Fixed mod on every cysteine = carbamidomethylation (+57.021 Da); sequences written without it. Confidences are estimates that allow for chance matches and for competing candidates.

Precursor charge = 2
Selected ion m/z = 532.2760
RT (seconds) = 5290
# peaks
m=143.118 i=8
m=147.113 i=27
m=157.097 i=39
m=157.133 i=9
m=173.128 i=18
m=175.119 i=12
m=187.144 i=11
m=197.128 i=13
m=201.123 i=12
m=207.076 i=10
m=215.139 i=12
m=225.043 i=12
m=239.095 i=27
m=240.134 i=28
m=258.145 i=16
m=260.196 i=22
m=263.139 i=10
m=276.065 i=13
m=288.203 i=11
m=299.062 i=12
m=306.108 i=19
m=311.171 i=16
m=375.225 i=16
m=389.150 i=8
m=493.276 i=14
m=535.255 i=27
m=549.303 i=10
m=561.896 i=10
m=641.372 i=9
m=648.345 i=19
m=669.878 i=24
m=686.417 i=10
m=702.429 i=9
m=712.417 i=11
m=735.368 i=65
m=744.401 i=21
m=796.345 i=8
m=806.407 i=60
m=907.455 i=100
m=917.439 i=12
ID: (carb)-ITASLCDLK
Confidence: 0.99
Modifications: carbamylation on the N-terminus
Observed mass: 1062.537 Da
Order not shown by the fragments: none
Ion assignments:
- y1, 147.113
- b1, 157.097
- internal SL-CO, 173.128
- internal SL, 201.123
- b2-H2O, 240.134
- b2, 258.145
- y2, 260.196
- internal CD, 276.065
- b3-H2O, 311.171
- y3, 375.225
- internal LCD, 389.150
- y4, 535.255
- y5, 648.345
- y6, 735.368
- y7, 806.407
- y8, 907.455
- b8, 917.439

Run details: Species sampled: Homo sapiens. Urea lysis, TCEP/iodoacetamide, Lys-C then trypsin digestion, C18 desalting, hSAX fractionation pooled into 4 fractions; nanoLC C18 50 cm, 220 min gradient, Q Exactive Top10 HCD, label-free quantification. Proteins were digested with trypsin. Fragmented using HCD.